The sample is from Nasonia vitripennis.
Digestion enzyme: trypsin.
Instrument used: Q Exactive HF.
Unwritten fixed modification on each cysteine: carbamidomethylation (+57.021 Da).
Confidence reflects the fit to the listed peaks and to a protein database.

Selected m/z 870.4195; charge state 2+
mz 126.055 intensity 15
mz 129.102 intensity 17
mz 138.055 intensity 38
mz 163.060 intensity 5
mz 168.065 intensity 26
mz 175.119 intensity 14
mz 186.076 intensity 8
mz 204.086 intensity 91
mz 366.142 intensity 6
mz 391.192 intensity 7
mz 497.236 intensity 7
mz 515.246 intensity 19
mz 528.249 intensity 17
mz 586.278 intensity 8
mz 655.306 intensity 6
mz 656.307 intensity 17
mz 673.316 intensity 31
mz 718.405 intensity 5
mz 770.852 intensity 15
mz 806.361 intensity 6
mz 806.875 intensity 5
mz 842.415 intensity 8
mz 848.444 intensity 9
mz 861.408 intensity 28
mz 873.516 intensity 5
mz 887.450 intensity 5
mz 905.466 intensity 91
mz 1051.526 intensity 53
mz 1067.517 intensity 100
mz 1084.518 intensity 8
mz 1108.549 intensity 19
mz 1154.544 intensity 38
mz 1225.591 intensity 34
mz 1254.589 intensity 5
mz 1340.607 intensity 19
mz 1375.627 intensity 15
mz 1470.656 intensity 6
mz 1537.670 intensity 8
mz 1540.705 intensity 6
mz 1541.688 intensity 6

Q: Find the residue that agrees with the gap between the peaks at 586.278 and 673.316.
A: Difference 87.038, in line with serine (S) (residue mass 87.032).

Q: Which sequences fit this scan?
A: KAAEDASPQSVQHSER
P(correct): 0.99
Alternatives: -

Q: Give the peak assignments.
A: 1067.517 (y9); 1154.544 (y10); 1225.591 (y11); 673.316 (b7); 861.408 (parent-18(2+)); 515.246 (b5); 1340.607 (y12); 528.249 (y4); 656.307 (y5); 770.852 (y14(2+)); 175.119 (y1); 842.415 (y7); 586.278 (b6); 1084.518 (b11); 391.192 (y3); 497.236 (b5-18); 655.306 (b7-18); 806.361 (y15(2+)); 1540.705 (y14)

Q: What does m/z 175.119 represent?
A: m/z 175.119 = y1; the last residue (R), charge 1+.